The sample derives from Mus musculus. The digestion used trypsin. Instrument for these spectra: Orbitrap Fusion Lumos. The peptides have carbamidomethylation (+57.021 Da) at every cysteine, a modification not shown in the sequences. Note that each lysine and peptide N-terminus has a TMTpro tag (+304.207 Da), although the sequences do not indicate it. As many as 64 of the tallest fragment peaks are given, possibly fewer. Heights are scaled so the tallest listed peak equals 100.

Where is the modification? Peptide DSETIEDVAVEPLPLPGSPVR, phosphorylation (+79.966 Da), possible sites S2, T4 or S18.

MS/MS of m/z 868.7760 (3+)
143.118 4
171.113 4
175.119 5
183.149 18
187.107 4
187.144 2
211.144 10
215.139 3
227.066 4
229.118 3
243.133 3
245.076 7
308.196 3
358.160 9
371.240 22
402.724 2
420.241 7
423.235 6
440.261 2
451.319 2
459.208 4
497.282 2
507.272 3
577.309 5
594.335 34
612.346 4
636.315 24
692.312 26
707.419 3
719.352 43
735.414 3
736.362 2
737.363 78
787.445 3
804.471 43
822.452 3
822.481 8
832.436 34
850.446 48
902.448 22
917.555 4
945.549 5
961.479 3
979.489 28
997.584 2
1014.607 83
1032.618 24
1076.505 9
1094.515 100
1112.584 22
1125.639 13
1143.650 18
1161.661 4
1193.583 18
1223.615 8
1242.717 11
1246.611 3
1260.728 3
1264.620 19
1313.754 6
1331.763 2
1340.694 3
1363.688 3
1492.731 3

For b(4) at 737.363, b(5) at 850.446 and b(7) at 1094.515, S18 gives a match and placement on T4 gives none. Modification at S18 explains b(4) at 737.363, b(5) at 850.446 and b(7) at 1094.515; modification at S2 does not. The peptide is DSETIEDVAVEPLPLPGS(ph)PVR, with the modification on S18.

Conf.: very high, 99%
Fragment annotation: 143.118 int VA-CO, 171.113 int VA, 175.119 y(1), 183.149 int PL-CO, 187.144 int TI-CO, 211.144 int PL, 215.139 int TI, 227.066 int ED-H2O, 229.118 int VE, 243.133 int IE, 245.076 int ED, 308.196 int PLP, 358.160 int IED, 371.240 y(3), 420.241 b(1), 440.261 y(4)-H3PO4, 459.208 int TIED, 497.282 y(5)-H3PO4, 507.272 b(2), 594.335 y(6)-H3PO4, 636.315 b(3), 692.312 y(6), 707.419 y(7)-H3PO4, 719.352 b(4)-H2O, 737.363 b(4), 804.471 y(8)-H3PO4, 822.452 a(5), 832.436 b(5)-H2O, 850.446 b(5), 902.448 y(8), 917.555 y(9)-H3PO4, 961.479 b(6)-H2O, 979.489 b(6), 1014.607 y(10)-H3PO4, 1076.505 b(7)-H2O, 1094.515 b(7), 1112.584 y(10), 1143.650 y(11)-H3PO4, 1193.583 b(8), 1223.615 y(11)-H2O, 1242.717 y(12)-H3PO4, 1246.611 b(9)-H2O, 1264.620 b(9), 1313.754 y(13)-H3PO4, 1340.694 y(12), 1363.688 b(10), 1492.731 b(11)